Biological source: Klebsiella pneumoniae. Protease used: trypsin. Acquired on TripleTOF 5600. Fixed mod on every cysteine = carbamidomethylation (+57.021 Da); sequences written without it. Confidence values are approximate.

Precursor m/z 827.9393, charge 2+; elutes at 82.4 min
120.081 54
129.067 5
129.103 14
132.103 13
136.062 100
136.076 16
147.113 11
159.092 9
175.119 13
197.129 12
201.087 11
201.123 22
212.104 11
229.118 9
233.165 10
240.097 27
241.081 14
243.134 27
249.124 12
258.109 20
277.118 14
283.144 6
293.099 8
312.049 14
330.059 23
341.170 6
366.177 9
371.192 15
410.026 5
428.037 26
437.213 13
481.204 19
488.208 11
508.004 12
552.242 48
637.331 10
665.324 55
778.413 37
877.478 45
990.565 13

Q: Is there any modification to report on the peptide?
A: No reportable modification.

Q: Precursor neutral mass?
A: 1653.864 Da, which is the difference m/z − 1.00728 multiplied by 2.

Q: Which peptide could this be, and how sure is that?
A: DLHDAILVLFEQEL (0.99)

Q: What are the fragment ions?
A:
ion	m/z
immonium F	120.081
y1	132.103
a2	201.123
b2	229.118
int. EQ-H2O	240.097
y2-H2O	243.134
int. FE-CO	249.124
int. EQ	258.109
int. FE	277.118
b3	366.177
y3-H2O	371.192
int. LHDA	437.213
b4	481.204
b5	552.242
a6	637.331
b6	665.324
b7	778.413
b8	877.478
b9	990.565

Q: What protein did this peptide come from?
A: Arginine repressor (argR, A6TEQ4), residues 143 to 156.